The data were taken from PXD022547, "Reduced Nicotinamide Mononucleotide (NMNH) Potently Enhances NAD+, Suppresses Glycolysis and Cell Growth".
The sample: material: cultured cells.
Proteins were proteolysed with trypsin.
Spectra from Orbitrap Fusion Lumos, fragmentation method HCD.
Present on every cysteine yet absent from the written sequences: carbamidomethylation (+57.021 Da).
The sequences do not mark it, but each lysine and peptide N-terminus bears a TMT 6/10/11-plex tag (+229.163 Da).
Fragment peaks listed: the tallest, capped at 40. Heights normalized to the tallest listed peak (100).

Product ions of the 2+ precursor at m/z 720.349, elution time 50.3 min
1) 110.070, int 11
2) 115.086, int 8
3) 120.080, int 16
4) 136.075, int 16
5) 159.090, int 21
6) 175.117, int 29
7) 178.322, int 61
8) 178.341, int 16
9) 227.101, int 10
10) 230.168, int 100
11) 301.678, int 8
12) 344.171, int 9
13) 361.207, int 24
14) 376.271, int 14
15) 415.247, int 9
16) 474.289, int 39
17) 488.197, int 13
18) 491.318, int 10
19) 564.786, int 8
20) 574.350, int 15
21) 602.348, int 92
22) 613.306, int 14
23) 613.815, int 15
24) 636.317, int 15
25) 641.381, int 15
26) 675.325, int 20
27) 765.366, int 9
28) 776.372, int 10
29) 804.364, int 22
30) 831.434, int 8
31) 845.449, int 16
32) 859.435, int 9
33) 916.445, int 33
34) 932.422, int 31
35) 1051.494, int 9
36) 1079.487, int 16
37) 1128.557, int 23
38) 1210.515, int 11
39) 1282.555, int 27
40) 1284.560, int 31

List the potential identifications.
GQMEEQFWR, 99%

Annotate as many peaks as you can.
120.080 -> imm(F) | 159.090 -> imm(W) | 175.117 -> y1 | 230.168 -> intact tag | 344.171 -> y2-NH3 | 415.247 -> b2 | 636.317 -> y4 | 675.325 -> b4 | 765.366 -> y5 | 776.372 -> a5 | 804.364 -> b5 | 932.422 -> b6 | 1051.494 -> a7 | 1079.487 -> b7

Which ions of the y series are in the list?
y1, y4 and y5.

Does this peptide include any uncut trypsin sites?
No.

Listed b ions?
b2, b4, b5, b6 and b7.